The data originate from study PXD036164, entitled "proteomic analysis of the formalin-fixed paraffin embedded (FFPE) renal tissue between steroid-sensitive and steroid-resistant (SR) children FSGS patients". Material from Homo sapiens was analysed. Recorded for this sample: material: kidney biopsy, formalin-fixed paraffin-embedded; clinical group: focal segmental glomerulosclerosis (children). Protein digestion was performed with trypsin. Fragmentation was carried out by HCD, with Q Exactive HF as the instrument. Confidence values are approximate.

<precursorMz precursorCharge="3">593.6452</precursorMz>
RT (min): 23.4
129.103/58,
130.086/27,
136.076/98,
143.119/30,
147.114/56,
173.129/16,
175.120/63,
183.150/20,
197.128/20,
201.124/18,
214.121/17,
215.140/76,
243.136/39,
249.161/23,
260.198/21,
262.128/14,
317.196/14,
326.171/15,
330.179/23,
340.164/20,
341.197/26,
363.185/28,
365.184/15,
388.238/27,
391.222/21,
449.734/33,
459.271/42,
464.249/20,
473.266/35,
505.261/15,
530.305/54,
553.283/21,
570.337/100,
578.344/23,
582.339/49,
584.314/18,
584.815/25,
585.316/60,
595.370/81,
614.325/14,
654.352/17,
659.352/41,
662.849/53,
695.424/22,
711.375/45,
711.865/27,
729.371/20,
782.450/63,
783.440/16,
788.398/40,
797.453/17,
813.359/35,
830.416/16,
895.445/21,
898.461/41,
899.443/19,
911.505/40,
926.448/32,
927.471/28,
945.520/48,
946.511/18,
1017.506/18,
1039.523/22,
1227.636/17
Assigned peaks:
175.120: y1
317.196: y3
388.238: y4
459.271: y5
530.305: y6
659.352: y7
330.179: y7^2
788.398: y8
1017.506: y10
1227.636: y12
614.325: y12^2
662.849: y13^2
711.375: y14^2
214.121: b3
899.443: y9-NH3
449.734: y9-H2O^2
340.164: b5-H2O
What it could be:
- GGVGSPPPLTQEEAAAAAR | 0.99
Chemical formula: C75H123N23O27; Monoisotopic mass: 1777.8959 Da; Mass error: +10.0 ppm; Bonds covered: 12 of 18; Source protein: Sodium/glucose cotransporter 2 (SLC5A2, P31639); Location: 620-638; Protein's organism: Homo sapiens; Observed mass: 1777.914 Da